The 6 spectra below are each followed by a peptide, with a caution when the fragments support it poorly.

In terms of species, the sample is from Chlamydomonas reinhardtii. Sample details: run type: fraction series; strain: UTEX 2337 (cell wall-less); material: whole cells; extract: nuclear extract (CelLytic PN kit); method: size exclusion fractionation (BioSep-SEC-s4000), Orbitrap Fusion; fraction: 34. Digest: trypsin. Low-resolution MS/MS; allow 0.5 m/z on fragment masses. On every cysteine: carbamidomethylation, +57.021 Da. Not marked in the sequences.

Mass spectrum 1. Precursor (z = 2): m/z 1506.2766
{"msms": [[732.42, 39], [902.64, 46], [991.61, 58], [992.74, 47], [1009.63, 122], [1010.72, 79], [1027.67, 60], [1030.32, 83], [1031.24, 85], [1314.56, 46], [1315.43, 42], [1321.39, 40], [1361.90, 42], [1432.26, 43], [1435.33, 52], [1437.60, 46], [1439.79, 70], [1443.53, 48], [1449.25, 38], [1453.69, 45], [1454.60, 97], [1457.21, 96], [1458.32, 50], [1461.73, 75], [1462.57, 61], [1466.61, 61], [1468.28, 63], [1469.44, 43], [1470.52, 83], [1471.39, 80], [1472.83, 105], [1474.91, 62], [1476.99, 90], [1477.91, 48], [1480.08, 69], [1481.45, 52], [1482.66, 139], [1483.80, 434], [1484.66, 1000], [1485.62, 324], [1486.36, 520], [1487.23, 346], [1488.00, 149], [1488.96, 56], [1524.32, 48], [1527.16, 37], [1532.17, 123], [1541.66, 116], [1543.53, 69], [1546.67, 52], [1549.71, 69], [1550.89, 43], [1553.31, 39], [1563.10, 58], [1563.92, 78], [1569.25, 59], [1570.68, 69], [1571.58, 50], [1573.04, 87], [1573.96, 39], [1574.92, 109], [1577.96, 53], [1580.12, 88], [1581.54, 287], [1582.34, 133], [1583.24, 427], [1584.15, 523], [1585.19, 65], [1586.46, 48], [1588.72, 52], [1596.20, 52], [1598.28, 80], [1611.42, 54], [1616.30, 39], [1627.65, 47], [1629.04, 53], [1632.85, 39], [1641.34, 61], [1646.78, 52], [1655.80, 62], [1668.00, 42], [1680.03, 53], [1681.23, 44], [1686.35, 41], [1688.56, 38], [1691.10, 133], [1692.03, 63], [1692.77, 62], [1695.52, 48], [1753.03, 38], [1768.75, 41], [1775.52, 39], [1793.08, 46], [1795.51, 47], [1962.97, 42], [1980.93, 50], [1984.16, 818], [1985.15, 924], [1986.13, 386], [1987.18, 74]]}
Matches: none found

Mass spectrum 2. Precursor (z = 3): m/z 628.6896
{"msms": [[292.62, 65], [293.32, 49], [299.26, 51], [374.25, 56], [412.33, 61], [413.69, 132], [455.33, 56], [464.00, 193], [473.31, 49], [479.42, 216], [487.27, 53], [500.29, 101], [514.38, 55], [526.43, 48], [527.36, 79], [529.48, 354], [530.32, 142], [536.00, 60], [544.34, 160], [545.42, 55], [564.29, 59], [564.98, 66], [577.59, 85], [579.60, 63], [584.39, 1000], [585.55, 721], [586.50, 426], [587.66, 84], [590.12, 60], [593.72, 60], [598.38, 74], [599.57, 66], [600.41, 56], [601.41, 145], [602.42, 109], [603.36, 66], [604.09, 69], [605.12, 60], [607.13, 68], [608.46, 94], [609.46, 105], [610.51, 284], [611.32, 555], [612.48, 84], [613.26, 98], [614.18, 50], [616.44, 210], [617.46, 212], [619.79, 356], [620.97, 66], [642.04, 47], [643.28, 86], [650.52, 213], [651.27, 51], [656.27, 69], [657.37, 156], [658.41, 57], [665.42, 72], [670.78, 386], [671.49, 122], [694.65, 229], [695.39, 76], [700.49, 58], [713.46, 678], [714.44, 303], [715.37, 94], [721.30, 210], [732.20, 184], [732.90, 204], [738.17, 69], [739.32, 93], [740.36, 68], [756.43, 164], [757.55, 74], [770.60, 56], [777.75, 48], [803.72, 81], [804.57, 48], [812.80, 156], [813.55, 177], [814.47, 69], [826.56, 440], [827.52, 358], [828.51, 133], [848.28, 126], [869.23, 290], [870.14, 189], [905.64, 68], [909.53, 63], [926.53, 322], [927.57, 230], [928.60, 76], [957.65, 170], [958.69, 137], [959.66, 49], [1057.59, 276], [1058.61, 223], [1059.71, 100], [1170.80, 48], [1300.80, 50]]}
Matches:
* STGNLAVLGIMLEPGGLIK at M+1 (99%)
PTMs: none
Share of listed intensity explained: 45%
Fragment matches: y5 = 487.27, y6 = 584.39, y7 = 713.46, y8 = 826.56, y9 = 957.65, y9++ = 479.42, y10++ = 536.00, y11++ = 564.29, y13++ = 670.78, y17++ = 848.28, b5 = 473.31, b6 = 544.34, b7 = 643.28, b8 = 756.43, b9 = 813.55, b10 = 926.53, b10++ = 464.00, b11 = 1057.59, b11++ = 529.48, b12 = 1170.80, b13++ = 650.52, b17++ = 812.80, b18++ = 869.23, y4-H2O = 412.33, y7-H2O = 695.39, b8-NH3 = 739.32, b10-NH3 = 909.53, b6 isotope = 545.42, y7 isotope = 714.44, b8 isotope = 757.55, b9 isotope = 814.47, b10 isotope = 927.57, b11 isotope = 1058.61

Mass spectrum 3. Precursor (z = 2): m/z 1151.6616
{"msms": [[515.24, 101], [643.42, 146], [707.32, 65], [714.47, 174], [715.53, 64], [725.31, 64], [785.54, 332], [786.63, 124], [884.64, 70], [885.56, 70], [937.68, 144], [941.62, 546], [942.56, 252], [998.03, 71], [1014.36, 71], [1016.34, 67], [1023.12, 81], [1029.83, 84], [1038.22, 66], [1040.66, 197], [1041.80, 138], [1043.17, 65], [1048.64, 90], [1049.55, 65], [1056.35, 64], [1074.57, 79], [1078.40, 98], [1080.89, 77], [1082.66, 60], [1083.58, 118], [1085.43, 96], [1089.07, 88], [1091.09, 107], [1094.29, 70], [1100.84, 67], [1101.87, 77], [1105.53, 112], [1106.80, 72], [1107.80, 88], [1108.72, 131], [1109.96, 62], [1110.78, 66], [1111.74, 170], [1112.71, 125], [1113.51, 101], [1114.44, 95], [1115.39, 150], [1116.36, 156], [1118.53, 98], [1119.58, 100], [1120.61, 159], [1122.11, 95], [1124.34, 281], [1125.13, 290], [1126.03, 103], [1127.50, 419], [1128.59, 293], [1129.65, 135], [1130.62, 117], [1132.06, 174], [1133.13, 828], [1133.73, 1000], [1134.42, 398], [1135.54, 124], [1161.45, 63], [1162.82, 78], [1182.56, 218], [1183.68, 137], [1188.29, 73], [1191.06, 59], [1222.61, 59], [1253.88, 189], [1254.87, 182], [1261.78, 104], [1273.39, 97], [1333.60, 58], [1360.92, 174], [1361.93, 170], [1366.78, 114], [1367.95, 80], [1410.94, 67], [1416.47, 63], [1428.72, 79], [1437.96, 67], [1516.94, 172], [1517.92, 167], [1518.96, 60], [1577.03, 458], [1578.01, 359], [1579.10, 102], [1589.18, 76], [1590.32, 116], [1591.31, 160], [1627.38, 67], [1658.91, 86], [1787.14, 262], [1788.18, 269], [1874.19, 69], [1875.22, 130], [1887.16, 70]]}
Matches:
* DQLASPLPLLAAAVGVAAGAVLQR at M+1 (99%)
PTMs: none
Share of listed intensity explained: 40%
Fragment matches: y6 = 643.42, y7 = 714.47, y8 = 785.54, y9 = 884.64, y10 = 941.62, y11 = 1040.66, y12 = 1111.74, y14 = 1253.88, y15 = 1366.78, y17 = 1577.03, y19 = 1787.14, y20 = 1874.19, y20++ = 937.68, y22++ = 1029.83, b5 = 515.24, b7 = 725.31, b10 = 1048.64, b11 = 1119.58, b13 = 1261.78, b14 = 1360.92, b16 = 1516.94, b18 = 1658.91, b7-H2O = 707.32, a12 = 1162.82, y7 isotope = 715.53, y8 isotope = 786.63, y10 isotope = 942.56, y11 isotope = 1041.80, b10 isotope = 1049.55, y12 isotope = 1112.71, y14 isotope = 1254.87, b14 isotope = 1361.93, y15 isotope = 1367.95, b16 isotope = 1517.92, y17 isotope = 1578.01, y19 isotope = 1788.18

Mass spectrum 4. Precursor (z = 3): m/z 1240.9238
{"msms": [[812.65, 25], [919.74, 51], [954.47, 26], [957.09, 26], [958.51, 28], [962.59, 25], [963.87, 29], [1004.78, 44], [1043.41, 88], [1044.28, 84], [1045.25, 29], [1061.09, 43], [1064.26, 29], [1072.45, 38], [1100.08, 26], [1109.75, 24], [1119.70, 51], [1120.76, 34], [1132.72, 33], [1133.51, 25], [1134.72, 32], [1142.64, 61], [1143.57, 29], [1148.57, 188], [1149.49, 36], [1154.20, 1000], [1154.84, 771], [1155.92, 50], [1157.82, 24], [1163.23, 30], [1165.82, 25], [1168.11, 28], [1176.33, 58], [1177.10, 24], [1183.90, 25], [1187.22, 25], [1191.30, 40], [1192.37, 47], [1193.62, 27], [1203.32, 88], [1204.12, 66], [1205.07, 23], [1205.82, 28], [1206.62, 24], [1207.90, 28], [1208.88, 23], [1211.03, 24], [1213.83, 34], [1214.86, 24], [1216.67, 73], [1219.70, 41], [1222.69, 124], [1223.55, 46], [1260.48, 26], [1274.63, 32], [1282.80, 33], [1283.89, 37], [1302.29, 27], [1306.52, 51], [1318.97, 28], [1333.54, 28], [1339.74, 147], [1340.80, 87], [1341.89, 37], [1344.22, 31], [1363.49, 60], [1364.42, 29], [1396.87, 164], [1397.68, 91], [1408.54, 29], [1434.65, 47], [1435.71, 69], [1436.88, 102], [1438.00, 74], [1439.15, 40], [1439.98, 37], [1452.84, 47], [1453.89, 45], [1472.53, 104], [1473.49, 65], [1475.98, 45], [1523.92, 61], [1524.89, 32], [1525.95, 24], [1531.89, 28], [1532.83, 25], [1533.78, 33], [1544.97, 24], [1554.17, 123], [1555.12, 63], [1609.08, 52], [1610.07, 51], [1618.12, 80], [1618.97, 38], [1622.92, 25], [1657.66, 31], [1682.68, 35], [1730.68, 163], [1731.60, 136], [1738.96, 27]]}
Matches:
* IFPQQYAFNLFSHN[Deamidated]SGMDVALGYNEEEMKLVK (30%)
* IFPQQYAFNLFSHNSGMDVALGYN[Deamidated]EEEMKLVK (20%)
* IFPQQYAFN[Deamidated]LFSHNSGMDVALGYNEEEMKLVK (10%)
The peaks do not settle the modification site.
Fragment matches, taking the likeliest candidate: y9 = 1119.70, y10 = 1282.80, y11 = 1339.74, y12 = 1452.84, y13 = 1523.92, y14 = 1622.92, y26++ = 1472.53, y27++ = 1554.17, y30++ = 1730.68, y30+++ = 1154.20, y31+++ = 1203.32, b9 = 1109.75, b10 = 1222.69, b28++ or y28++ = 1618.12, y9 isotope = 1120.76, b10 isotope = 1223.55, y11 isotope = 1340.80, y12 isotope = 1453.89, y13 isotope = 1524.89

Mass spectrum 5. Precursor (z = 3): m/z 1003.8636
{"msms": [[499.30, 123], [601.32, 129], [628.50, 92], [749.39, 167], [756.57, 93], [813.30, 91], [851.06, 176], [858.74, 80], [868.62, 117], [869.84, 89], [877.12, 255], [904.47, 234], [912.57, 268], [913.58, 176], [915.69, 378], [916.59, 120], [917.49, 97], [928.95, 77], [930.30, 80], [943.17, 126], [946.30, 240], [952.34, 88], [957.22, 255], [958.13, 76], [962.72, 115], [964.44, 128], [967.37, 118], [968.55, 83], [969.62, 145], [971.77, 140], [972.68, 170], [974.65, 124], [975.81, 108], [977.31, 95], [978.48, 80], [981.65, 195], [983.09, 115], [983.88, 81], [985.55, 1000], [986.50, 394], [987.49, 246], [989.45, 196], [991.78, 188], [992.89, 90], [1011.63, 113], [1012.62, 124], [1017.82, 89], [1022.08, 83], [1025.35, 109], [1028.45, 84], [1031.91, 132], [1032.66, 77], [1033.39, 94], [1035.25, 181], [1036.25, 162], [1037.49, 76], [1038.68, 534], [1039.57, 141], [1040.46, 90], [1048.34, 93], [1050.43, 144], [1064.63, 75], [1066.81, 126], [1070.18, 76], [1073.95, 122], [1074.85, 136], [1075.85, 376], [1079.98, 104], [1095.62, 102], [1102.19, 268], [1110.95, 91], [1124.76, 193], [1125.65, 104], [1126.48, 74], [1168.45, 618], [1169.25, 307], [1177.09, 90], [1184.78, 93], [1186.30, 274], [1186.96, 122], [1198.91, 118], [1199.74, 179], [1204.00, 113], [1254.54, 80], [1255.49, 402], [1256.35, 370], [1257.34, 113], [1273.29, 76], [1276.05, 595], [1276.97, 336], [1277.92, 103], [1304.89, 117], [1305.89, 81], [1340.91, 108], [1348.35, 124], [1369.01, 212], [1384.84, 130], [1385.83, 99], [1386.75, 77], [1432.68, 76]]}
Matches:
* RIMQSWLPANEALLEMIVYHLPSPAK at M+2 (80%)
Fragment matches: y5 = 499.30, y8 = 912.57, y9 = 1011.63, y10 = 1124.76, y12 = 1384.84, b7 = 915.69, b8 = 1012.62, b15++ = 877.12, b20++ = 1198.91, b21++ = 1255.49, y7 or y13++ = 749.39, y8 isotope = 913.58, b7 isotope = 916.59, y10 isotope = 1125.65, y12 isotope = 1385.83

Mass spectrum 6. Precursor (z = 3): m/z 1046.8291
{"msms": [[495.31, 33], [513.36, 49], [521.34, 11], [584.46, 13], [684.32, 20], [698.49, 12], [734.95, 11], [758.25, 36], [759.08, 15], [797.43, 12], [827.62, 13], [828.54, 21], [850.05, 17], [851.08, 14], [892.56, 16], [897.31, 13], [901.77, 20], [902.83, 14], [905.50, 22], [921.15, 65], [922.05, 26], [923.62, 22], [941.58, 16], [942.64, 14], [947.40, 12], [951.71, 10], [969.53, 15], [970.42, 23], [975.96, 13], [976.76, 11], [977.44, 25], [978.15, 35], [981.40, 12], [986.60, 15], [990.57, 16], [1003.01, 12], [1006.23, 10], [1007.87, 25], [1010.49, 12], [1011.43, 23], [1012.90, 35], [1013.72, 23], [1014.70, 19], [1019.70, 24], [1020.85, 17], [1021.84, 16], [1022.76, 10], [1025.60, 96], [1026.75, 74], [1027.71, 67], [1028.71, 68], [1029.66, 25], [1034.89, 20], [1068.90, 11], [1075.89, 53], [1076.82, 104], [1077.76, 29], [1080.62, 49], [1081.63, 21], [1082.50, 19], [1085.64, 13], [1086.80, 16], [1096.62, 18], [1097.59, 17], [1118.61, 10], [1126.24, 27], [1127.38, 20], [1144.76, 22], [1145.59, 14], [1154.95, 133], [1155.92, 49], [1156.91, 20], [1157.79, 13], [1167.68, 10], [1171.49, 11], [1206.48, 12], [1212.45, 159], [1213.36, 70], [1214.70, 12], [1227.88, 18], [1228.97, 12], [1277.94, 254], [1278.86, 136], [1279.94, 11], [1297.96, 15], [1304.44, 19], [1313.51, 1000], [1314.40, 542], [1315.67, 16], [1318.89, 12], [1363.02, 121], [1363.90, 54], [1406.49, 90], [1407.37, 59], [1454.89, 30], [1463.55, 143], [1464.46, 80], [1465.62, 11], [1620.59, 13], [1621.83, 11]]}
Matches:
* VLNSVAMDGVVVIGEGEKDEAPMLYCGER at M+1 (99%)
PTMs: only the fixed ones
Share of listed intensity explained: 48%
Fragment matches: y5 = 684.32, y8 = 1025.60, y16++ = 921.15, y17++ = 977.44, y19++ = 1076.82, y20++ = 1126.24, y21++ = 1154.95, y22++ = 1212.45, y23++ = 1277.94, y24++ = 1313.51, y25++ = 1363.02, y26++ = 1406.49, y27++ = 1463.55, b5-H2O = 495.31, y8 isotope = 1026.75